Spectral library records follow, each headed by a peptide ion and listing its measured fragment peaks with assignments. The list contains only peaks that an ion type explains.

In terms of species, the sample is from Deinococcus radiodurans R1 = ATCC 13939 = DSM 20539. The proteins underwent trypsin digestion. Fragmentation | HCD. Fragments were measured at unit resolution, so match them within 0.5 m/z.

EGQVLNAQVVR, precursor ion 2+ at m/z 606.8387
169.16 ... 1261 = b2-18
175.14 ... 2397 = y1
274.33 ... 653 = y2
287.16 ... 1071 = a3 or y5^2
297.17 ... 3982 = b3-18
315.22 ... 3152 = b3
373.40 ... 1254 = y3
396.37 ... 2920 = b4-18
414.21 ... 797 = b4
501.46 ... 1118 = y4
509.39 ... 881 = b5-18
527.45 ... 1415 = b5
572.43 ... 2634 = y5
597.94 ... 908 = parent-18^2
686.56 ... 7148 = y6
687.51 ... 2502 = y6 13C
694.58 ... 659 = b7-18
799.66 ... 10000 = y7
800.57 ... 1958 = y7 13C
898.72 ... 4812 = y8
899.73 ... 1007 = y8 13C
Probability correct: 99%

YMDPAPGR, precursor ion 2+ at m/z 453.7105
175.17 ... 1650 = y1
215.21 ... 1379 = y2-17
267.19 ... 3313 = a2
295.14 ... 855 = b2
312.23 ... 831 = y3-17
329.30 ... 1501 = y3
400.32 ... 788 = y4
410.24 ... 641 = b3
480.32 ... 475 = y5-17
497.41 ... 10000 = y5
498.32 ... 807 = y5 13C
612.47 ... 1221 = y6
Probability correct: 95%